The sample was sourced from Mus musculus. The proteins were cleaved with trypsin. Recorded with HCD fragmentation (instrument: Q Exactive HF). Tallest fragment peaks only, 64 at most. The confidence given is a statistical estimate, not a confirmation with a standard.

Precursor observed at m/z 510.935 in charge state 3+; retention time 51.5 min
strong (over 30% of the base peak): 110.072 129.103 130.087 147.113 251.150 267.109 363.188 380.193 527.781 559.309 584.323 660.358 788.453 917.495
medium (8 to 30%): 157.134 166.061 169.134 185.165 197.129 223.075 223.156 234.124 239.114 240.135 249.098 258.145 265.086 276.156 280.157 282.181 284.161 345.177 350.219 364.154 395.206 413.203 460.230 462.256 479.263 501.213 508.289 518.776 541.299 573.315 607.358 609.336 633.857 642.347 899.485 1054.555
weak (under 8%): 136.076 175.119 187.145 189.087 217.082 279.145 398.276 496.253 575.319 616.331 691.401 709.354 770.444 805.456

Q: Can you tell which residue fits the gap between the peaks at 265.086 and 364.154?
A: The spacing comes out at 99.068. That corresponds to valine (V), residue mass 99.068.

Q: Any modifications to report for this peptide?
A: Yep: trioxidation on C2.

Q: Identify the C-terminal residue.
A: K, that is, lysine.

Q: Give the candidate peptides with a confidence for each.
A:
1. LC(triox)VLHEKTPVSEK (highly likely, 90%)

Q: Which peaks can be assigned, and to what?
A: 110.072 = imm H; 129.103 = y1-H2O; 130.087 = y1-NH3; 147.113 = y1; 169.134 = int(PV-CO); 189.087 = int(SE-CO); 197.129 = int(PV); 217.082 = int(SE); 223.156 = int(LH-CO); 239.114 = int(HE-CO); 249.098 = int(HE-H2O); 251.150 = int(LH); 258.145 = y2-H2O; 265.086 = b2; 267.109 = int(HE); 276.156 = y2; 280.157 = y5++; 284.161 = int(PVS); 345.177 = y3-H2O; 350.219 = int(VLH); 363.188 = y3; 364.154 = b3; 380.193 = int(LHE); 395.206 = int(HEK); 413.203 = int(PVSE); 462.256 = y4; 479.263 = int(VLHE); 496.253 = int(HEKT); 501.213 = int(C(triox)VLH); 508.289 = int(LHEK); 518.776 = y9-H2O++; 527.781 = y9++; 541.299 = y5-H2O; 559.309 = y5; 575.319 = y10-H2O++; 584.323 = y10++; 633.857 = y11++; 642.347 = y6-H2O; 660.358 = y6; 709.354 = y12++; 770.444 = y7-H2O; 788.453 = y7; 899.485 = y8-H2O; 917.495 = y8; 1054.555 = y9

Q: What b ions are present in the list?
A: b2 and b3.

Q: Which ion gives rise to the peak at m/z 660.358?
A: m/z: 660.358 | Ion: y6 | Description: the last 6 residues (TPVSEK), charge 1+

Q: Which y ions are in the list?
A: y1, y2, y3, y4, y5, y6, y7, y8, y9, y10, y11 and y12.

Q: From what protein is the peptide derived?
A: Albumin (ALB, P02769, Bos taurus), residues 483 to 495.